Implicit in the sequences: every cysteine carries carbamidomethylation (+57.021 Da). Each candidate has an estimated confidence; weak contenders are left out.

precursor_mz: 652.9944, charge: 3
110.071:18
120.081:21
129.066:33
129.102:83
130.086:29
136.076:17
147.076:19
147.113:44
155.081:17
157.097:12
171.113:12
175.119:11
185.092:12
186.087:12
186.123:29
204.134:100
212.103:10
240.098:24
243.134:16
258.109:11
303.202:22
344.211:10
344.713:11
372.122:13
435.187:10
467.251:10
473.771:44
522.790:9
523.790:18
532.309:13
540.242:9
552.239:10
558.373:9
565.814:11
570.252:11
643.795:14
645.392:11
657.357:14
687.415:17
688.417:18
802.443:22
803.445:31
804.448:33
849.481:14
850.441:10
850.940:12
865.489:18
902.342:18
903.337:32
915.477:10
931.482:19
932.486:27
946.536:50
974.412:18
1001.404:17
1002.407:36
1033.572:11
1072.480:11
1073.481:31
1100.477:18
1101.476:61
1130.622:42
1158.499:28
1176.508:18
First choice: EQGPTGQEPSPGFLEQKK (confidence 99%)
Calculated monoisotopic mass: 1955.9589 Da | Error: +1.3 ppm | Bond coverage: 9 of 17 | From protein: Pre-B-cell leukemia transcription factor-interacting protein 1 (PBXIP1, A6QLY7) | Position in protein: 371-388 | Neutral mass: 1955.961 Da
Assignments: y1 = 147.113; y4 = 532.309; y5 = 645.392; y7 = 849.481; y8 = 946.536; y8^2 = 473.771; y9 = 1033.572; y10 = 1130.622; y10^2 = 565.814; y16^2 = 850.441; b2 = 258.109; b6 = 570.252; y1-18 = 129.102; y1-17 = 130.086; b2-18 = 240.098; b6-18 = 552.239; immonium F = 120.081; y16^2 M+1 = 850.940

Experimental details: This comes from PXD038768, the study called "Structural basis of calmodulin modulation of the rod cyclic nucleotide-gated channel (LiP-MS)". Sample origin: Bos taurus. Sample details: material: rod outer segment membranes. Proteolytic enzyme: trypsin. MS2 spectra: HCD, acquired on Orbitrap Exploris 480.